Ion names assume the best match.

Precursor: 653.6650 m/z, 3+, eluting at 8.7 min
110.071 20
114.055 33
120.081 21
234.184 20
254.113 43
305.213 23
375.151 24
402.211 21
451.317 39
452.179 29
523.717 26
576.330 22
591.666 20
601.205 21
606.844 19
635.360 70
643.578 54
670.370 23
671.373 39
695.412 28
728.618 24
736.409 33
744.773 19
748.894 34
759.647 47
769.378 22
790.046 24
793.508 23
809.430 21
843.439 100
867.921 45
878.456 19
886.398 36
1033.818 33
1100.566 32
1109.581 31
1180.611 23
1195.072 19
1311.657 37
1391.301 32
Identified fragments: 451.317 (y1), 606.844 (y7^2), 635.360 (y8^2), 736.409 (y10^2), 114.055 (b1), 254.113 (b3-H2O), 375.151 (internal ASTD), 120.081 (imm F), 305.213 (intact tag)
Candidates, best first:
1) (+42.01)-AASTDMAGLEESFRK(+304.21) (90%)
Modifications: acetylation on the N-terminus and a TMTpro tag on K15; Chemical formula: C77[13C]7H136N20[15N]2O29S; Monoisotopic mass: 1957.9740 Da; Protein: Tubulin polymerization-promoting protein family member 3 (TPPP3, Q9BW30); Location: 2-16; Species: Homo sapiens; Measured neutral mass: 1957.973 Da; Stretches of unproven order: A2-D5, M6-A7, L9-R14

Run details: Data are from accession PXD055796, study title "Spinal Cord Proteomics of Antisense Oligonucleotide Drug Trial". Sample origin: Homo sapiens. Sample conditions: run type: fraction series; material: spinal cord tissue; extract: high-pH reversed-phase peptide fraction; fraction: 60. The digest was prepared with trypsin. Acquisition details: instrument Orbitrap Astral, fragmentation HCD.